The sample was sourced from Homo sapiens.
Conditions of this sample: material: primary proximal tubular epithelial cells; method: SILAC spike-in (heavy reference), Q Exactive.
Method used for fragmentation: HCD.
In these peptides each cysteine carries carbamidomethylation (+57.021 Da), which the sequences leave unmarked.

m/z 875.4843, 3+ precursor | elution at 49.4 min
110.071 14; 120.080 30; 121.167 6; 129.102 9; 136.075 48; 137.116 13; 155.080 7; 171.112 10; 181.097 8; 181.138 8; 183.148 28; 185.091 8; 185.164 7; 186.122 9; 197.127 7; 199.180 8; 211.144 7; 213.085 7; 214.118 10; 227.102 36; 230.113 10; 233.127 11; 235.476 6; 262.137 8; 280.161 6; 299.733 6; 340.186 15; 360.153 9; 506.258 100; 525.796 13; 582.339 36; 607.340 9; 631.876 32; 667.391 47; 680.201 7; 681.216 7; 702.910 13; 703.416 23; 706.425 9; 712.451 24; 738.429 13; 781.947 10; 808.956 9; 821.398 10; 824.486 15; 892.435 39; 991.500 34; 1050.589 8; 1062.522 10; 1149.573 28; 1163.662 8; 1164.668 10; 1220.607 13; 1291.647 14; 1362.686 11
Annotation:
y_2 +DK: 262.137
y_4 +PF: 506.258
y_7 +DSL: 821.398
y_8 +A: 892.435
y_9 +V: 991.500
y_11 +SA: 1149.573
y_12 +A: 1220.607
y_13 +A: 1291.647
y_14 +A: 1362.686
b_7: 824.486
b_9 +PE: 1050.589
b_9++: 525.796
b_10 +L: 1163.662
b_10++: 582.339
b_11++ +V: 631.876
b_12++ +A: 667.391
b_13++ +A: 702.910
b_14++ +A: 738.429
b_15++ +S: 781.947
y_1-H2O: 129.102
b_16-NH3++: 808.956
internal-VA: 171.112
internal-PL-CO: 183.148
internal-SP: 185.091
internal-PL: 211.144
internal-AAA: 214.118
internal-EP: 227.102
internal-AAS: 230.113
internal-IEP: 340.186
internal-PFD: 360.153
imm(F): 120.080
b_10 M+1: 1164.668
Likeliest peptide: KRIEPLSPELVAAASAVADSLPFDK
Confidence: 0.99
Precursor error: +3.4 ppm
Cleavages seen: 13 of 24
From protein: Small ribosomal subunit protein mS31 (MRPS31, Q92665)
Protein positions: 146-170
Protein's organism: Homo sapiens
Precursor neutral mass: 2623.431 Da
Stretches of unproven order: K1-S7, P8-E9, D19-L21, P22-F23, D24-K25